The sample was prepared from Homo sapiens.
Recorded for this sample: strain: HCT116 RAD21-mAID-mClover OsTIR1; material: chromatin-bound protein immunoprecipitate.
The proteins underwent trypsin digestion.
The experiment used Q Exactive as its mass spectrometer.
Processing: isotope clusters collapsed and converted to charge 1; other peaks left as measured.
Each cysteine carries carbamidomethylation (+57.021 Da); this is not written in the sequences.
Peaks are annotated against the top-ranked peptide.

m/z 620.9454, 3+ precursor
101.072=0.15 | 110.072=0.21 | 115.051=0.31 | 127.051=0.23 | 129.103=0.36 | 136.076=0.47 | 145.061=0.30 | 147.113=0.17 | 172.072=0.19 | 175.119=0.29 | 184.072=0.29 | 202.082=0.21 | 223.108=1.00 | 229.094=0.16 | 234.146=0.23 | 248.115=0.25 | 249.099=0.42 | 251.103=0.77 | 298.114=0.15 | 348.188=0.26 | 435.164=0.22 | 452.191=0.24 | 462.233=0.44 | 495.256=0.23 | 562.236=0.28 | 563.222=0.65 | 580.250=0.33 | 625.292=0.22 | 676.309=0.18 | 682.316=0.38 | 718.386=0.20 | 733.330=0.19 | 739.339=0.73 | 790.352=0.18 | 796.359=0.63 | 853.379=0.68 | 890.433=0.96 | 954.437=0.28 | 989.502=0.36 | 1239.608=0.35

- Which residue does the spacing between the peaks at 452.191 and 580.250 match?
  Taking the difference yields 128.059, in agreement with glutamine (Q), residue mass 128.059.

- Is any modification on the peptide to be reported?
  No, none.

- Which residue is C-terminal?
  Lysine (K)

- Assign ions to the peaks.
    147.113 y1
  234.146 y2
  348.188 y3
  462.233 y4
  625.292 y5
  682.316 y6
  739.339 y7
  796.359 y8
  853.379 y9
  452.191 b4
  580.250 b5
  129.103 y1-H2O
  223.108 y4-NH3^2
  248.115 b2-H2O
  249.099 b2-NH3
  435.164 b4-NH3
  562.236 b5-H2O
  563.222 b5-NH3
  676.309 b6-NH3
  733.330 b7-NH3
  790.352 b8-NH3
  101.072 a1
  115.051 int. GG
  127.051 int. GS-H2O
  145.061 int. GS
  172.072 int. GGG
  184.072 int. NS-H2O
  202.082 int. NS
  229.094 int. NN
  110.072 Imm-H
  136.076 Imm-Y

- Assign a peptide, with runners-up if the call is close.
  QHGEQLGGGGSGGGGYNNSK, probability 99%

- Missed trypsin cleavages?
  No.